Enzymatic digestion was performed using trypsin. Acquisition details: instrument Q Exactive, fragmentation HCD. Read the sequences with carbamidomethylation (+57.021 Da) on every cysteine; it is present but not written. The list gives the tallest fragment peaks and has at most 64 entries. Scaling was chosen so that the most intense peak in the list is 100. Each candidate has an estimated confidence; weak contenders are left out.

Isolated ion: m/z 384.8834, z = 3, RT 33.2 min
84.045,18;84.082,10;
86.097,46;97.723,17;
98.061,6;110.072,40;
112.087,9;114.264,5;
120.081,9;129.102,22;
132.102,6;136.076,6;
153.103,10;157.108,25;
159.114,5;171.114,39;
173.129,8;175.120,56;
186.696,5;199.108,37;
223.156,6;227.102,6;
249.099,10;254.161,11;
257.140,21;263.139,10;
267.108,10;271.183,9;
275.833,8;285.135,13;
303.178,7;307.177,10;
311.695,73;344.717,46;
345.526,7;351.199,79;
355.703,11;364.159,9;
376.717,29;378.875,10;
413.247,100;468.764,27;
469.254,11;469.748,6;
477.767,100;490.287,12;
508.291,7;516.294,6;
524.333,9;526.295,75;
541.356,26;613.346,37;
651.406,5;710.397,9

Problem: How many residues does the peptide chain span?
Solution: Residues: 9.

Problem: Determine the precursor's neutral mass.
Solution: Using (m/z − 1.00728) × 3, the mass is 1151.628 Da.

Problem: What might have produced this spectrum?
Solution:
  TPEHFPIRR	99%

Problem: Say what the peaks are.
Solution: 84.045 is Imm-E-H2O | 86.097 is Imm-L/I | 110.072 is Imm-H | 112.087 is Imm-R-NH3 | 120.081 is Imm-F | 157.108 is y1-H2O | 171.114 is a2 | 175.120 is y1 | 199.108 is b2 | 227.102 is int PE | 249.099 is int EH-H2O | 257.140 is int HF-CO | 267.108 is int EH | 271.183 is y4++ | 275.833 is y6+++ | 285.135 is int HF | 344.717 is y5++ | 351.199 is y8+++ | 378.875 is p-H2O+++ | 413.247 is y6++ | 468.764 is y7-H2O++ | 469.254 is y7-NH3++ | 477.767 is y7++ | 524.333 is y4-NH3 | 526.295 is y8++ | 541.356 is y4